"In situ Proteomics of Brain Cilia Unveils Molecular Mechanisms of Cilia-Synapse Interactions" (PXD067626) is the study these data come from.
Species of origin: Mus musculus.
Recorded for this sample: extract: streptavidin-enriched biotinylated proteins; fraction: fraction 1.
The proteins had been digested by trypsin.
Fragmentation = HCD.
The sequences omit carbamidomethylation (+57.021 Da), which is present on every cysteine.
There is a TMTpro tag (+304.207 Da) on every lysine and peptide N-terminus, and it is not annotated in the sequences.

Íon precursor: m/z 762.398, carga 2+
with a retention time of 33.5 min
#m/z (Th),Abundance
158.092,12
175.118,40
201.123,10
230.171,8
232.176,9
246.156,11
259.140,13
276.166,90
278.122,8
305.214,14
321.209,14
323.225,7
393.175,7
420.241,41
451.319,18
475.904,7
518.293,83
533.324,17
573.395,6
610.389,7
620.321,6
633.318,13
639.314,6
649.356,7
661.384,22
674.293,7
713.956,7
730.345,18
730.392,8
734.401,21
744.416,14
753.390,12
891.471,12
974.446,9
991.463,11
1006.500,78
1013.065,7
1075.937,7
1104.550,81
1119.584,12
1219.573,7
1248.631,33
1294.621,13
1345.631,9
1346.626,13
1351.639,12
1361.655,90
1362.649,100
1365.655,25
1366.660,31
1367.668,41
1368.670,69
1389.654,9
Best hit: DIQTEDIETR
Chance of being right: 99%
Close rivals: none close
PTMs: only the fixed ones
Molecular formula: C57[13C]7H107N15[15N]2O25
Monoisotopic mass: 1522.7800 Da
Intensity explained: 49%
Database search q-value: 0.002
Annotation:
175.118 → y1
276.166 → y2
518.293 → y4
633.318 → y5
991.463 → y8
1104.550 → y9
420.241 → b1
533.324 → b2
661.384 → b3
891.471 → b5
1006.500 → b6
1119.584 → b7
1248.631 → b8
158.092 → y1-NH3
259.140 → y2-NH3
974.446 → y8-NH3
744.416 → b4-H2O
753.390 → precursor-H2O++
305.214 → whole tag